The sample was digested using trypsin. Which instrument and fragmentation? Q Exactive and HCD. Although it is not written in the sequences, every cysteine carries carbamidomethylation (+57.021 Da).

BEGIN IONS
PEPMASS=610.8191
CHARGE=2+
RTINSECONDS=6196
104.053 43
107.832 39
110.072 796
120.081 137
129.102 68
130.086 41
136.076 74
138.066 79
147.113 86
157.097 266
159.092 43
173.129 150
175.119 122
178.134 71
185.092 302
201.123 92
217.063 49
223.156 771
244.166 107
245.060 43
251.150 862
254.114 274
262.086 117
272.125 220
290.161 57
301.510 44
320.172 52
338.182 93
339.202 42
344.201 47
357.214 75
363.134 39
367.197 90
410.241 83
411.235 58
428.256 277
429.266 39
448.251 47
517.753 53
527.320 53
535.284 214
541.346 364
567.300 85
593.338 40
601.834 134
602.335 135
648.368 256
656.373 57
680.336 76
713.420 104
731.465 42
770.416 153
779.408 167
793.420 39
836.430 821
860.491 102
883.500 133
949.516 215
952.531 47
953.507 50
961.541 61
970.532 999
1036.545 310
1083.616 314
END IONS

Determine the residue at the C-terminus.
Arginine (R)

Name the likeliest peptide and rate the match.
SPSLGMLSTATR 0.85 or SPSLGMISTATR 0.05 or SPSIGMLSTATR 0.05

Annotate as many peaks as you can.
104.05  imm(M)
157.10  a2
175.12  y1
185.09  b2
254.11  b3-H2O
272.13  b3
367.20  b4-H2O
448.25  y4
535.28  y5
567.30  y11++
648.37  y6
779.41  y7
836.43  y8
949.52  y9
1036.55  y10
Likely co-fragmented peptide: HLSINDLPVGR, 2+, precursor 610.84. Ions: b2 251.15, b3 338.18, y5 541.35, y6 656.37, b6 680.34, y7 770.42, b7 793.42, y8 883.50, y9 970.53, y10 1083.62